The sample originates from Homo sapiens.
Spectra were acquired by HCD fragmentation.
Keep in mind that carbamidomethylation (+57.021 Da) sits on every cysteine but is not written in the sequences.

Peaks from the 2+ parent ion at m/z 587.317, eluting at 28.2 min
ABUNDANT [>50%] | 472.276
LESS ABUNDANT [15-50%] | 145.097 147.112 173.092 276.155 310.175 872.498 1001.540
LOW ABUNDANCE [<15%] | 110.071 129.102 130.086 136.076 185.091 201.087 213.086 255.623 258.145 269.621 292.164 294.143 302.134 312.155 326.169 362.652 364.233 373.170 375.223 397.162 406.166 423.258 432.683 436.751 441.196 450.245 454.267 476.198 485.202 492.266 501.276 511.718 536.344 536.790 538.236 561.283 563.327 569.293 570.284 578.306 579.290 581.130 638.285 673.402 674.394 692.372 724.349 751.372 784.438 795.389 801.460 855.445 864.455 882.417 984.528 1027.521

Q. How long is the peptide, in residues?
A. The peptide has 10 residues.

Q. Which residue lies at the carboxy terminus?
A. K, that is, lysine.

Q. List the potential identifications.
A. TAEAQHIIYK [99%]

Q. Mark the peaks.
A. 145.10 a2 | 173.09 b2 | 310.18 y2 | 1001.54 y8 | 147.11 y1 | 872.50 y7 | 129.10 y1-H2O | 751.37 b7 | 864.46 b8 | 302.13 b3 | 673.40 y5 | 492.27 y8-H2O²⁺ | 536.79 y9²⁺ | 130.09 y1-NH3 | 423.26 y3 | 638.29 b6 | 501.28 y8²⁺ | 801.46 y6 | 536.34 y4 | 136.08 Y immonium | 373.17 b4 | 436.75 y7²⁺ | 578.31 p-H2O²⁺ | 201.09 internal AE | 110.07 H immonium | 450.25 internal AQHI | 784.44 y6-NH3 | 1027.52 b9 | 364.23 internal HII | 292.16 y2-H2O

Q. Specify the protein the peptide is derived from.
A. Ethanolamine-phosphate phospho-lyase (ETNPPL, Q8TBG4), residues 382 to 391.

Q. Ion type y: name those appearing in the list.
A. y1, y2, y3, y4, y5, y6, y7, y8 and y9.